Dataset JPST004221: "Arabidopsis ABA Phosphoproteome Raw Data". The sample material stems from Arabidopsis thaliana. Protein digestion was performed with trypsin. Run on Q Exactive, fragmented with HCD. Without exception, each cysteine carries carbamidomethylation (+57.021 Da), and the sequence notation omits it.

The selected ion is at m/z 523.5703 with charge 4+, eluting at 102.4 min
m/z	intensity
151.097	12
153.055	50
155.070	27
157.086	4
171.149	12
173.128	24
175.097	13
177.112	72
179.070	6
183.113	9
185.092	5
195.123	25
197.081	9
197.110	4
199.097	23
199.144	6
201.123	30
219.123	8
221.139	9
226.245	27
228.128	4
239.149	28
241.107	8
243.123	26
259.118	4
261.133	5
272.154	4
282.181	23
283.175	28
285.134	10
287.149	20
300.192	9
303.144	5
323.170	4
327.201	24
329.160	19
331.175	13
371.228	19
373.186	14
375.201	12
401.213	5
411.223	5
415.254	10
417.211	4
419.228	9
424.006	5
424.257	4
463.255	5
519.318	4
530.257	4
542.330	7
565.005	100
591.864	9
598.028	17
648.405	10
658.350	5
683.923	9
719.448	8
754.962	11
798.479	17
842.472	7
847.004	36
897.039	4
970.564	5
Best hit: VTVVPSAAALVIKALKEPER [99%]
PTMs: none | Precursor mass error: +2.8 ppm | Matched intensity: 41% | Bond coverage: 15 of 19 | Stretches of unproven order: V1-T2, A14-L15, P18-R20
Ion assignments: {"a(2)": 173.128, "b(2)-18": 183.113, "b(2)": 201.123, "b(3)-18": 282.181, "b(3)": 300.192, "int. AAAL": 327.201, "int. LKE": 371.228, "y(3)": 401.213, "y(4)": 530.257, "y(9)(2+)": 542.330, "y(16)(3+)": 565.005, "y(10)(2+)": 591.864, "y(17)(3+)": 598.028, "y(11)(2+)": 648.405, "y(5)": 658.350, "y(12)(2+)": 683.923, "y(13)(2+)": 719.448, "y(14)(2+)": 754.962, "y(15)(2+)": 798.479, "y(7)": 842.472, "y(16)(2+)": 847.004, "y(8)": 970.564}